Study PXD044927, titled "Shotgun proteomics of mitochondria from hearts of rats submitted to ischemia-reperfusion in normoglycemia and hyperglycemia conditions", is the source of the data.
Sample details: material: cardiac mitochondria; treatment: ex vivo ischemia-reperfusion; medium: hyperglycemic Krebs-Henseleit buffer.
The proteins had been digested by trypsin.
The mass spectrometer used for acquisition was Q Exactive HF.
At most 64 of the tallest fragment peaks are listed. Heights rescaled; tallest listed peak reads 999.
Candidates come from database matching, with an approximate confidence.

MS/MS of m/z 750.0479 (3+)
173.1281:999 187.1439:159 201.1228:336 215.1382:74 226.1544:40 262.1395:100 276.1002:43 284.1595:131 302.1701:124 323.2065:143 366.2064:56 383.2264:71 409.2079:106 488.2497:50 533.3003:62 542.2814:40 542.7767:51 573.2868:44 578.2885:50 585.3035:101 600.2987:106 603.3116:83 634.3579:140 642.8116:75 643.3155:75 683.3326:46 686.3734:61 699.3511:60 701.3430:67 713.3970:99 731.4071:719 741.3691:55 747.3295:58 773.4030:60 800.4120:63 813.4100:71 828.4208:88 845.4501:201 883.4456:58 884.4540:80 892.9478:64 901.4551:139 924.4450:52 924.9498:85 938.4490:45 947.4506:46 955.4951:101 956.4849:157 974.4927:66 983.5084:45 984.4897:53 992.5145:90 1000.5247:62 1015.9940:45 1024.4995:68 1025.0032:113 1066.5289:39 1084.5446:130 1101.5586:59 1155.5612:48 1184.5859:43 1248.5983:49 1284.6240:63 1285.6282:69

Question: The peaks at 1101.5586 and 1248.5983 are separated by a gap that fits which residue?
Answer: The residue matching the gap of 147.0397 is methionine (M) with oxidation, residue mass 147.0354.

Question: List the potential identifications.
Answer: TVTVKEDQVM(+15.99)QQNPPKFDK
Estimated probability: 99%
Could also be: none in contention

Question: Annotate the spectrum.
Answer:
| m/z | ion |
|---|---|
| 173.1281 | a2 |
| 731.4071 | y6 |
| 201.1228 | b2 |
| 845.4501 | y7 |
| 956.4849 | y8-NH3 |
| 323.2065 | internal-PPK |
| 634.3579 | y5 |
| 901.4551 | b8 |
| 284.1595 | b3-H2O |
| 1084.5446 | y9-NH3 |
| 302.1701 | b3 |
| 1025.0032 | y17^2 13C |
| 409.2079 | y3 |
| 955.4951 | y8-H2O |
| 585.3035 | internal-PPKFD |
| 262.1395 | y2 |
| 713.3970 | y6-H2O |
| 828.4208 | y7-NH3 |
| 924.9498 | y15^2 13C |
| 383.2264 | b4-H2O |
| 1024.4995 | y17^2 |
| 1000.5247 | b9 |
| 773.4030 | b7 |
| 1101.5586 | y9 |
| 883.4456 | b8-H2O |
| 366.2064 | y6^2 |
| 924.4450 | y15^2 |
| 542.7767 | y9-NH3^2 |
| 488.2497 | internal-PKFD |
| 1248.5983 | y10 |
| 983.5084 | b9-NH3 |
| 1015.9940 | y17-NH3^2 |
| 276.1002 | internal-M(+15.99)Q |
| 542.2814 | y9-H2O^2 |
| 226.1544 | internal-PK |